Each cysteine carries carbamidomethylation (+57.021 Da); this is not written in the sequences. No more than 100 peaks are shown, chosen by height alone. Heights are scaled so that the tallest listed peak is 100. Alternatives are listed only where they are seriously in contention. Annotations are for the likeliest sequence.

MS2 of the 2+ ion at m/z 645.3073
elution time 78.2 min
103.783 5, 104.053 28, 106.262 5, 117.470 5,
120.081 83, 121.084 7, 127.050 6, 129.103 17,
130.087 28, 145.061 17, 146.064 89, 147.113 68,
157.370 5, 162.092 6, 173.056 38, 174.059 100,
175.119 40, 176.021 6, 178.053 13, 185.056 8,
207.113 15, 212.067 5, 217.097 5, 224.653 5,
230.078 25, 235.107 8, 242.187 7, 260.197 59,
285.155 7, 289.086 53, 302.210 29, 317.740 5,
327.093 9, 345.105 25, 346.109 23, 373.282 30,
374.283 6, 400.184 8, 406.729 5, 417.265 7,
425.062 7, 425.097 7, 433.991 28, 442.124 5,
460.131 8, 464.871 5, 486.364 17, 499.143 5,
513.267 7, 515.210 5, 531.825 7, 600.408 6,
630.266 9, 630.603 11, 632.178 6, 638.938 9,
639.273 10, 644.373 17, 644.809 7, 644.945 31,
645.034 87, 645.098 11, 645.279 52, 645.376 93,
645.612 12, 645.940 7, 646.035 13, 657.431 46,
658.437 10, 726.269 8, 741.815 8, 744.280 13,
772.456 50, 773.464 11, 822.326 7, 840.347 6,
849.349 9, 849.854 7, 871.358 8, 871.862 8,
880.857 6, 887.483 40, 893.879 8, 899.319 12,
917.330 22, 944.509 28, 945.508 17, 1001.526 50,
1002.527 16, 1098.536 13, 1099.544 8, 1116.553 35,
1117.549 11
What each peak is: 147.113 is y1 +K, 260.197 is y2 +I, 373.282 is y3 +I, 486.364 is y4 +L, 600.408 is y5 +N, 657.431 is y6 +G, 772.456 is y7 +D, 887.483 is y8 +D, 944.509 is y9 +G, 1001.526 is y10 +G, 1116.553 is y11 +D, 174.059 is b1 +[Acetyl]-M, 289.086 is b2 +D, 917.330 is b9, 129.103 is y1-H2O, 130.087 is y1-NH3, 242.187 is y2-H2O, 1098.536 is y11-H2O, 899.319 is b9-H2O, 146.064 is a1, 145.061 is internal DG-CO, 173.056 is internal DG, 230.078 is internal DGG, 285.155 is internal GNL, 345.105 is internal DGGD, 400.184 is internal DGNL, 104.053 is imm. M, 374.283 is y3 M+1, 658.437 is y6 M+1, 773.464 is y7 M+1, 945.508 is y9 M+1, 1002.527 is y10 M+1, 1099.544 is y11-H2O M+1, 1117.549 is y11 M+1
Shortlist:
1) [Acetyl]-MDGGDDGNLIIK	99%
Mass error: +2.4 ppm
Explained intensity: 54%
Bond coverage: 11 of 11
Source protein: PSME3-interacting protein (PSME3IP1, Q9GZU8)
Protein's organism: Homo sapiens
Observed mass: 1288.600 Da

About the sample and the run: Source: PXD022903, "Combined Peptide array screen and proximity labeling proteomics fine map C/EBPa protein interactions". Derived from Homo sapiens. Sample conditions: strain: NB4; material: cells; genotype: BirA* ligase only (control); extract: neutravidin pulldown of biotinylated proteins; method: BioID, label-free DDA, Q Exactive HF-X. For digestion, trypsin was used. For these spectra the fragmentation method was HCD.